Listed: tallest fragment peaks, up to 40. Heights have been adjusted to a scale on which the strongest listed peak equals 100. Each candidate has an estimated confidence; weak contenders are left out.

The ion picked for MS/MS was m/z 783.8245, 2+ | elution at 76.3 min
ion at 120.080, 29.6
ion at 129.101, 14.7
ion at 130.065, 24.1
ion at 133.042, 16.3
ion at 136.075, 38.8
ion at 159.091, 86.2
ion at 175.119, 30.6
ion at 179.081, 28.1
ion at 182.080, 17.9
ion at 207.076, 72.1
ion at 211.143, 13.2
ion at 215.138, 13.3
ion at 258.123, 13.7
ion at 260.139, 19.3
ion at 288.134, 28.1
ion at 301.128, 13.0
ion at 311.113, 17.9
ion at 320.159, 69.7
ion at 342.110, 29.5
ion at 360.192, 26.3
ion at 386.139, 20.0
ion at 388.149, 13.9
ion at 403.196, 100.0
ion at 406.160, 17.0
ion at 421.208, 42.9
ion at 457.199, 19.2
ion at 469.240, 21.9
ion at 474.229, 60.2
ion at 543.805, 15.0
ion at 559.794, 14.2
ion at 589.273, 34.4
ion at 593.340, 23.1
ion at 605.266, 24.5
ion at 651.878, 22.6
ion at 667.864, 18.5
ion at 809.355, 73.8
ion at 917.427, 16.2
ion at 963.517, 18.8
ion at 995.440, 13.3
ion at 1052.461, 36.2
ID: (+27.99)-NWGEGWGFMPSDR
Confidence: 75%
Fragment assignments: 159.091 [imm. W] | 809.355 [y7] | 474.229 [y4] | 1052.461 [y9] | 175.119 [y1] | 120.080 [imm. F] | 605.266 [y5] | 386.139 [b3] | 457.199 [y4-NH3] | 311.113 [b2-H2O] | 995.440 [y8] | 301.128 [a2]

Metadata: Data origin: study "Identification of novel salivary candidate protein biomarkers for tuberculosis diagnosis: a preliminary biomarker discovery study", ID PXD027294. The sample material stems from Homo sapiens. Recorded for this sample: material: saliva. For digestion, trypsin was used. Mass spectrometer: Q Exactive. Fragmentation method: HCD.